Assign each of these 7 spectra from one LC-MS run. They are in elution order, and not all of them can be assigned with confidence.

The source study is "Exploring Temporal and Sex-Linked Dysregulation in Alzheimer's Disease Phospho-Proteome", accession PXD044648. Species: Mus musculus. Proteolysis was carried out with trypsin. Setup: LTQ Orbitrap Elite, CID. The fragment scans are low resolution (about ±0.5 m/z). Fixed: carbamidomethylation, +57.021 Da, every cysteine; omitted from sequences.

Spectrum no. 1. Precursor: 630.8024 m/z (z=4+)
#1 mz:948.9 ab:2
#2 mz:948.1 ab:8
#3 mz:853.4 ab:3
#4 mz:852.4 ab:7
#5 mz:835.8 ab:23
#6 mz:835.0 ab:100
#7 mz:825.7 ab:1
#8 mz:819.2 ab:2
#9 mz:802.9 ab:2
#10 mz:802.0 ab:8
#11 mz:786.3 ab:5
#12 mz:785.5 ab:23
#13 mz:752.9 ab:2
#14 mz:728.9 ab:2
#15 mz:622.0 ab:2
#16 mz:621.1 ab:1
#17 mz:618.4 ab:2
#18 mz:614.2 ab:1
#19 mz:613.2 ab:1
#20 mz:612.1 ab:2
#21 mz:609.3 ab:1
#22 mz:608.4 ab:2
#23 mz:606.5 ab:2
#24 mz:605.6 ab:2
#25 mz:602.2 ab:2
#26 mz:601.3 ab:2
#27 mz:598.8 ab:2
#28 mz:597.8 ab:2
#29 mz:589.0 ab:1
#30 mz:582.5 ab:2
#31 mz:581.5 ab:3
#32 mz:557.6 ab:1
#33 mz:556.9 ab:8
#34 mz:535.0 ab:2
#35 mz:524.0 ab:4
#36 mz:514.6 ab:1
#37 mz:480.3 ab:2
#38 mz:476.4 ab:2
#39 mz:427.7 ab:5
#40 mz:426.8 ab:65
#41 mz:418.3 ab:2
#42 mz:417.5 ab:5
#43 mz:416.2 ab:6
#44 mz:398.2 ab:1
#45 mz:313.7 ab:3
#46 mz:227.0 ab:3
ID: KGSSEES(+79.97)VDEDRGLVPEPLPTAK
How sure: 60%
Competing matches: KGSS(+79.97)EESVDEDRGLVPEPLPTAK (prob. 15%); KGS(+79.97)SEESVDEDRGLVPEPLPTAK (prob. 15%)
Localization is not certain.
Source protein: Ankyrin-2 (Ank2, Q8C8R3); Position in protein: 1697-1719; Species: Mus musculus
What each peak is (best match):
| m/z | ion |
|---|---|
| 313.7 | y6^2 |
| 416.2 | y4 |
| 426.8 | y12^3 or y8^2 |
| 476.4 | y9^2 |
| 556.9 | b15^3 or b16-H3PO4^3 |
| 608.4 | y6-H2O |
| 609.3 | y6-H2O M+1 |
| 785.5 | b14^2 |
| 819.2 | y15^2 |
| 835.0 | b15^2 |
| 852.4 | y8 |
| 853.4 | y8 M+1 |

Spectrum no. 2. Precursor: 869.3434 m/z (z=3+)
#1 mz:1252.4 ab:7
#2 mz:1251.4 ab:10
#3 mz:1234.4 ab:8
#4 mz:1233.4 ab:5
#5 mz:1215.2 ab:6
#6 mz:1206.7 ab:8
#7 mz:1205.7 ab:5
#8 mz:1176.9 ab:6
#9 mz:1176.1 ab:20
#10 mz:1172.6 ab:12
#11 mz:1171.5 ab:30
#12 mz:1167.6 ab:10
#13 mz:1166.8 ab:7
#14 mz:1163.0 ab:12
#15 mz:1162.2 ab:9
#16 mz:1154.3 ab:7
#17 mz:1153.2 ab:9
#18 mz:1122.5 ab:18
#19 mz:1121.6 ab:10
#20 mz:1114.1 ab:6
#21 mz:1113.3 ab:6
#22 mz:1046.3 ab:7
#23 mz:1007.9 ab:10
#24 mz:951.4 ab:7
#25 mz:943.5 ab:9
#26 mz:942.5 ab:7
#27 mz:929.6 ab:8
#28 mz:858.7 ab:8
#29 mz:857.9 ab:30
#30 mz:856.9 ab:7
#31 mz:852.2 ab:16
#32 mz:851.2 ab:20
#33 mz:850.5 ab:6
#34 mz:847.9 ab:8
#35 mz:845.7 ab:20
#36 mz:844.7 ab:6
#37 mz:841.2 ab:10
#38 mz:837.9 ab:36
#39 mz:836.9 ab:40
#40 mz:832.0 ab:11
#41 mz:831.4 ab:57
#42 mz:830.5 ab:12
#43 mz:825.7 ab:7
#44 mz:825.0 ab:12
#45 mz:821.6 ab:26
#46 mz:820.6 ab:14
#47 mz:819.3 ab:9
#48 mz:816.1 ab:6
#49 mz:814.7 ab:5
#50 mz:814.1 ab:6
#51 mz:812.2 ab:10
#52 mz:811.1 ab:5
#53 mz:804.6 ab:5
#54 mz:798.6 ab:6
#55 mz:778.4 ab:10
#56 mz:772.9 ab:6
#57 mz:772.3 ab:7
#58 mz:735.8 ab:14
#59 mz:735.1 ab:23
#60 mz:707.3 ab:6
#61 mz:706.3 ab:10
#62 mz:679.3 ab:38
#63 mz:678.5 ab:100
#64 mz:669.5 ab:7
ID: TLS(+79.97)QSS(+79.97)ESGTLPSGPPGHTMEVSC
How sure: 10%
Competing matches: TLS(+79.97)QS(+79.97)SESGTLPSGPPGHTMEVSC (prob. 10%); T(+79.97)LSQSS(+79.97)ESGTLPSGPPGHTMEVSC (prob. 10%); T(+79.97)LSQS(+79.97)SESGTLPSGPPGHTMEVSC (prob. 10%); something else (prob. 60%)
Localization is not certain.
What each peak is (best match):
| m/z | ion |
|---|---|
| 678.5 | y13^2 |
| 735.1 | y14^2 |
| 814.1 | y16^2 |
| 836.9 | precursor-H3PO4^3 |
| 942.5 | b19-H3PO4^2 |
| 1007.9 | b20-H3PO4^2 |
| 1121.6 | b21^2 |
| 1171.5 | y11 |
| 1172.6 | y11 M+1 |
| 1233.4 | b11-H2O |
| 1234.4 | b11-NH3 |
| 1251.4 | b11 |
| 1252.4 | b11 M+1 |

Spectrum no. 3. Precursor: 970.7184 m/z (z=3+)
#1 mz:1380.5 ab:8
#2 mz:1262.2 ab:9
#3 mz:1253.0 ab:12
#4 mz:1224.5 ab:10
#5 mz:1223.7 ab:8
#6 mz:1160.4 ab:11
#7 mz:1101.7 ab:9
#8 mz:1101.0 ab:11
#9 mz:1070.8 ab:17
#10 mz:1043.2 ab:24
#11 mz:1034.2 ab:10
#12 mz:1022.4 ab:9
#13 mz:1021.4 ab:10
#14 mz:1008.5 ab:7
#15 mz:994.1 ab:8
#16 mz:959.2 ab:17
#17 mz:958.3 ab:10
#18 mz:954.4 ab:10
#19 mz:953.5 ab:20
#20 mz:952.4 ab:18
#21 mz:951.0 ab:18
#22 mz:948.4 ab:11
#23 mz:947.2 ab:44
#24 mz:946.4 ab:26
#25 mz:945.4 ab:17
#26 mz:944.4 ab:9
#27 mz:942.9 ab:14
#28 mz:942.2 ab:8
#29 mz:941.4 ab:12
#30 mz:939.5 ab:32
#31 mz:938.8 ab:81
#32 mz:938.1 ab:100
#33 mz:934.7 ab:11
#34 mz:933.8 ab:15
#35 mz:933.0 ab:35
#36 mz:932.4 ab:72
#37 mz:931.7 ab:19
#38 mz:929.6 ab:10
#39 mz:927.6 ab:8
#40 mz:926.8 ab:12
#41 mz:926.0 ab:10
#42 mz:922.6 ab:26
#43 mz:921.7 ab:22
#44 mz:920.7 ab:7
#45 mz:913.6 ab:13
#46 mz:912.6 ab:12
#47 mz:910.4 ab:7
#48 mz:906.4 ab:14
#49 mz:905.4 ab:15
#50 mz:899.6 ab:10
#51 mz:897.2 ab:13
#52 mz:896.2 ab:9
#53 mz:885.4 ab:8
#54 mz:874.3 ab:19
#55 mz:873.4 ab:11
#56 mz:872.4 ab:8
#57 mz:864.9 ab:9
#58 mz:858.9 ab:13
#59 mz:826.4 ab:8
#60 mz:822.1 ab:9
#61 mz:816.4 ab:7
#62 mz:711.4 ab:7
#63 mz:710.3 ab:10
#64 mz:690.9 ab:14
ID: MGQAGS(+79.97)TIS(+79.97)NSHAQPFDFPDDSQNAK
How sure: 45%
Competing matches: MGQAGS(+79.97)TISNS(+79.97)HAQPFDFPDDSQNAK (prob. 30%); MGQAGS(+79.97)T(+79.97)ISNSHAQPFDFPDDSQNAK (prob. 5%); something else (prob. 20%)
Localization is not certain.
Source protein: Gap junction alpha-1 protein (Gja1, P23242); Position in protein: 320-345; Species: Mus musculus
What each peak is (best match):
| m/z | ion |
|---|---|
| 826.4 | b8 |
| 858.9 | y15^2 |
| 874.3 | y8 |
| 938.1 | precursor-H3PO4^3 |
| 945.4 | b17^2 |
| 994.1 | y18-H3PO4^2 |
| 1021.4 | y9 |
| 1043.2 | y18^2 |
| 1262.2 | y22^2 |
| 1380.5 | y12 |

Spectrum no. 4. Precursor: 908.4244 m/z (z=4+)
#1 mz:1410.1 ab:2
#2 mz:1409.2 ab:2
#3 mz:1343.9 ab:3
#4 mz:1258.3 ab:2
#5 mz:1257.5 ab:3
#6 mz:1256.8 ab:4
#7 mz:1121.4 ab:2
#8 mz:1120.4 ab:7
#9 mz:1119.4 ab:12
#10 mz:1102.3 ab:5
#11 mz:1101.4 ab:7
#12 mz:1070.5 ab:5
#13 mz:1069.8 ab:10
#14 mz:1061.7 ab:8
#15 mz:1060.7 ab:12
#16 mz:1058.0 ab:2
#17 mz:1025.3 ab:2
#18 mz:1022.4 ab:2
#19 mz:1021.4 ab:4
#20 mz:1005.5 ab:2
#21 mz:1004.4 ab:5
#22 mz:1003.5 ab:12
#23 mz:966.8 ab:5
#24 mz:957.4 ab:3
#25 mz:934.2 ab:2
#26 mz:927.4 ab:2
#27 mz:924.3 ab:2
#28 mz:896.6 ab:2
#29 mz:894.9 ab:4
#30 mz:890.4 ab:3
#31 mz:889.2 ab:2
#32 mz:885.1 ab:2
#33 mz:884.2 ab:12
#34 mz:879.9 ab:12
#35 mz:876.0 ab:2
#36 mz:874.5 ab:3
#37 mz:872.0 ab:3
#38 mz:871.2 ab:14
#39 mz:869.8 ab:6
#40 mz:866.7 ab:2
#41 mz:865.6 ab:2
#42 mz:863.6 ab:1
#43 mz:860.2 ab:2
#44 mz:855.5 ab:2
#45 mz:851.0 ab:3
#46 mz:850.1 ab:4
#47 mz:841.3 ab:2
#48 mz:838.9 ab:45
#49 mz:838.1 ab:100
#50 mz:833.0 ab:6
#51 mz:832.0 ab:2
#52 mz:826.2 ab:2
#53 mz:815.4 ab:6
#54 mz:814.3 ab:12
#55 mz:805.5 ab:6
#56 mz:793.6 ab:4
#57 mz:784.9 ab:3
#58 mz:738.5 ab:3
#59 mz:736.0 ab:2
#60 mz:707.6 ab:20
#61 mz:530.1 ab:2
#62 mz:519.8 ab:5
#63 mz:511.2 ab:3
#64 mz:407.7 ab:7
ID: EKS(+79.97)PPDQSAVPNT(+79.97)PPSTPVKLEEDLPQEPTSR
How sure: 35%
Competing matches: EKS(+79.97)PPDQSAVPNTPPST(+79.97)PVKLEEDLPQEPTSR (prob. 25%); EKS(+79.97)PPDQSAVPNTPPS(+79.97)TPVKLEEDLPQEPTSR (prob. 10%); EKSPPDQS(+79.97)AVPNT(+79.97)PPSTPVKLEEDLPQEPTSR (prob. 5%); something else (prob. 25%)
Localization is not certain.
What each peak is (best match):
| m/z | ion |
|---|---|
| 407.7 | y7^2 |
| 814.3 | y7 |
| 815.4 | y7 M+1 |
| 838.1 | y22^3 |
| 871.2 | y23^3 |
| 884.2 | precursor-H3PO4^4 |
| 1021.4 | b10-H3PO4 |
| 1022.4 | b10-H3PO4 M+1 |
| 1060.7 | y19^2 or b20-H3PO4^2 |
| 1069.8 | y29^3 |
| 1119.4 | b10 |
| 1120.4 | b10 M+1 |
| 1256.8 | y22^2 |

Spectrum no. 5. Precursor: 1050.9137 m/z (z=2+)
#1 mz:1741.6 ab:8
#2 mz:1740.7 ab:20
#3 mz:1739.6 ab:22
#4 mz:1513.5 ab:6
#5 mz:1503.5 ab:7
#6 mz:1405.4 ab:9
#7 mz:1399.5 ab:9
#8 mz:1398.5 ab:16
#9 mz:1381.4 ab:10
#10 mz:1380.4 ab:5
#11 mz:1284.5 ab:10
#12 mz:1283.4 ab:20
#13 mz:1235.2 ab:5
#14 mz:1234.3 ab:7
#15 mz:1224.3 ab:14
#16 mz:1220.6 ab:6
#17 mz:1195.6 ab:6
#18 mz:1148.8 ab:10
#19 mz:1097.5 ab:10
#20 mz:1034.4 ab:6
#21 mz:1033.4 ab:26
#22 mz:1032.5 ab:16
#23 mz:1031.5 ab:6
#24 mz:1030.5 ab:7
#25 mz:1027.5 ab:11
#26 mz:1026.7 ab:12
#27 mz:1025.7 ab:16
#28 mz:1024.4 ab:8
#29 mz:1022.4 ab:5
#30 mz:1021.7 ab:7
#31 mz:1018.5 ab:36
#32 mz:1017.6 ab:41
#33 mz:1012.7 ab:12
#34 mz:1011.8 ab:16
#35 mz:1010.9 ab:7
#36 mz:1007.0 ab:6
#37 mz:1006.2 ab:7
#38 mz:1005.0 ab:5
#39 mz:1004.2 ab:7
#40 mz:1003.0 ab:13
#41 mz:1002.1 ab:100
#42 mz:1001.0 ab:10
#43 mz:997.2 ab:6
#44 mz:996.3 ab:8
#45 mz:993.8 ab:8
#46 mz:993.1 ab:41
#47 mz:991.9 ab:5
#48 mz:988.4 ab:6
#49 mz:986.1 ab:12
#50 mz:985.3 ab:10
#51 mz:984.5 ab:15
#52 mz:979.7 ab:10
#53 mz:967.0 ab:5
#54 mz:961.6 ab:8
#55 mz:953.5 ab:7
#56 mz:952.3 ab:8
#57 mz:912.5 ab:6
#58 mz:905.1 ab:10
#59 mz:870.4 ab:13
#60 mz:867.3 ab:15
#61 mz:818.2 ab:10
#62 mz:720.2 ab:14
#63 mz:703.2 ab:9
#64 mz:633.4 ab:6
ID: GHS(+79.97)PEDDWTEFSSEEIR
How sure: 99%
Molecular formula: C86H122N23O37P; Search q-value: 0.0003; Source protein: 480-kDa ankyrinG (Ank3, W6PPR4); Position in protein: 1981-1997; Species: Mus musculus
What each peak is:
| m/z | ion |
|---|---|
| 703.2 | b6 or y6-NH3 |
| 720.2 | y6 |
| 818.2 | b7 |
| 867.3 | y7 |
| 870.4 | y14^2 |
| 996.3 | y8 |
| 997.2 | y8 M+1 |
| 1002.1 | precursor-H3PO4^2 |
| 1004.2 | b8 |
| 1022.4 | y16^2 |
| 1097.5 | y9 |
| 1234.3 | b10 |
| 1235.2 | b10 M+1 |
| 1283.4 | b11-H3PO4 or y10 |
| 1380.4 | y11-H2O |
| 1381.4 | b11 |
| 1398.5 | y11 |
| 1399.5 | y11 M+1 |
| 1513.5 | y12 |
| 1739.6 | y14 |
| 1740.7 | y14 M+1 |

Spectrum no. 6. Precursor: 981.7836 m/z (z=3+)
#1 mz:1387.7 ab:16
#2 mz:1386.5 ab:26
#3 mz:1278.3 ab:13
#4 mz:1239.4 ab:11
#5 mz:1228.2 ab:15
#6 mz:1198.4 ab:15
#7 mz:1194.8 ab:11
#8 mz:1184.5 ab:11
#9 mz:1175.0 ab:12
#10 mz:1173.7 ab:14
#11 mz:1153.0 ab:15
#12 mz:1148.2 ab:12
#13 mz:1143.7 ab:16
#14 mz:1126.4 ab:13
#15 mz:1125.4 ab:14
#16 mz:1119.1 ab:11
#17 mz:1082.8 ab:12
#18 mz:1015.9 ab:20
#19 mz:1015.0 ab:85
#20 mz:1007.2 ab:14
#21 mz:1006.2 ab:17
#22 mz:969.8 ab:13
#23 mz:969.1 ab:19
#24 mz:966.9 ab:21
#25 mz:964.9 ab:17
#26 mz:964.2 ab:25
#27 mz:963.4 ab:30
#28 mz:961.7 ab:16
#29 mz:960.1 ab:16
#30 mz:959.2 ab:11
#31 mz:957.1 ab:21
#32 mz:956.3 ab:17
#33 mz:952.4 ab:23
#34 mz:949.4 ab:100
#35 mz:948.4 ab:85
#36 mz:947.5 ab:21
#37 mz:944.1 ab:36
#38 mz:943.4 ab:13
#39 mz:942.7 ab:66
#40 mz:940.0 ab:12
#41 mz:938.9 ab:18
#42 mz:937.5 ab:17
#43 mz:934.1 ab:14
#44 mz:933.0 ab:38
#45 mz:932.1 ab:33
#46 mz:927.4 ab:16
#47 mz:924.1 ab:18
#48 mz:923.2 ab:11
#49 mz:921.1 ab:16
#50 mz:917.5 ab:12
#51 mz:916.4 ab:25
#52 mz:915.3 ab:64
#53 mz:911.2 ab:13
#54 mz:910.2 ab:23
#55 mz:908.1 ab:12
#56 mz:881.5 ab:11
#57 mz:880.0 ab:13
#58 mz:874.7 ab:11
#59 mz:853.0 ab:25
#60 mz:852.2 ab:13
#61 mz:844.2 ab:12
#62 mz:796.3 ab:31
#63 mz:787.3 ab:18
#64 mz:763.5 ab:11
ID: TGLEQEEQPLNLSDS(+79.97)PSSAQLTSEFR
How sure: 30%
Competing matches: TGLEQEEQPLNLSDSPSSAQLTS(+79.97)EFR (prob. 15%); TGLEQEEQPLNLSDSPSSAQLT(+79.97)SEFR (prob. 15%); TGLEQEEQPLNLS(+79.97)DSPSSAQLTSEFR (prob. 10%); something else (prob. 30%)
Localization is not certain.
What each peak is (best match):
| m/z | ion |
|---|---|
| 787.3 | b7 |
| 796.3 | y14^2 |
| 910.2 | y16^2 or b16^2 |
| 915.3 | b8 |
| 916.4 | b8 M+1 |
| 949.4 | precursor-H3PO4^3 |
| 1015.0 | y18^2 |
| 1125.4 | y10 or b10 |
| 1143.7 | y20^2 |
| 1153.0 | b21^2 |
| 1198.4 | b23-H3PO4^2 |

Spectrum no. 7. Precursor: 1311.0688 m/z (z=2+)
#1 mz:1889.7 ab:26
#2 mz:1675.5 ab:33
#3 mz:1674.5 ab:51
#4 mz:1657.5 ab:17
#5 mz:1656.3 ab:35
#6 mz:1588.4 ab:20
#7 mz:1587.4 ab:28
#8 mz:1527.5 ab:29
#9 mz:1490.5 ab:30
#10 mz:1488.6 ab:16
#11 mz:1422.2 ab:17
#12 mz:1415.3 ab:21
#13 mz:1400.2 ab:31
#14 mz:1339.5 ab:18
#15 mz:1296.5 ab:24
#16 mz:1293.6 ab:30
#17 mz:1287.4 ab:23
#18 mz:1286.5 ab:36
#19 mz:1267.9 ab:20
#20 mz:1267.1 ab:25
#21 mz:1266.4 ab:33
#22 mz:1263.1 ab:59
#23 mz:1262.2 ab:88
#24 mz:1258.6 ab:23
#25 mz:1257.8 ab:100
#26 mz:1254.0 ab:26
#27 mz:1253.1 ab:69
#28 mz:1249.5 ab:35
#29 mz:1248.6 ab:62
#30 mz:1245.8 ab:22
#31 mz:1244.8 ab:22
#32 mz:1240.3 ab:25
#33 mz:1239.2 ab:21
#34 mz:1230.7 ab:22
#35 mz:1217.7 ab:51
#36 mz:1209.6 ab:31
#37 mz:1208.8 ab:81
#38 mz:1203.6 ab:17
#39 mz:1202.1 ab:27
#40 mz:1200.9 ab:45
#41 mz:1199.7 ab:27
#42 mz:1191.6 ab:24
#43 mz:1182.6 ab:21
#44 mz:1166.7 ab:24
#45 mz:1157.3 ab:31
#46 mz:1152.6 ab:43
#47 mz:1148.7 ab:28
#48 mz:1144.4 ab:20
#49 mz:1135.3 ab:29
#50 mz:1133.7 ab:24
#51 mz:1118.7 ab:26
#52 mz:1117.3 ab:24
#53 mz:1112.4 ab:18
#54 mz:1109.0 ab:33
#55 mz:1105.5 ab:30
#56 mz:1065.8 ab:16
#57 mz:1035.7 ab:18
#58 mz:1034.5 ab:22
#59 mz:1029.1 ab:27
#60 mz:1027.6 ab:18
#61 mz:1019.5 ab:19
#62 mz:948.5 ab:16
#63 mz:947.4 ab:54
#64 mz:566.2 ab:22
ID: DKEET(+79.97)EGNESSEATSPVNAIYSLA
How sure: 80%
Competing matches: DKEETEGNES(+79.97)SEATSPVNAIYSLA (prob. 10%)
Localization is not certain.
Source protein: Neurofascin (Nfasc, Q810U3); Position in protein: 1217-1240; Species: Mus musculus
What each peak is (best match):
| m/z | ion |
|---|---|
| 566.2 | y5 |
| 947.4 | y9 |
| 948.5 | y9 M+1 |
| 1034.5 | y10 |
| 1112.4 | b9 |
| 1117.3 | b21-H3PO4^2 or y11-H2O |
| 1135.3 | y11 |
| 1217.7 | b23-H3PO4^2 |
| 1262.2 | precursor-H3PO4^2 |
| 1266.4 | b23^2 |
| 1286.5 | b11 |
| 1287.4 | b11 M+1 |
| 1415.3 | b12 |
| 1587.4 | b14 |
| 1588.4 | b14 M+1 |
| 1657.5 | b15-NH3 |
| 1674.5 | b15 |
| 1675.5 | b15 M+1 |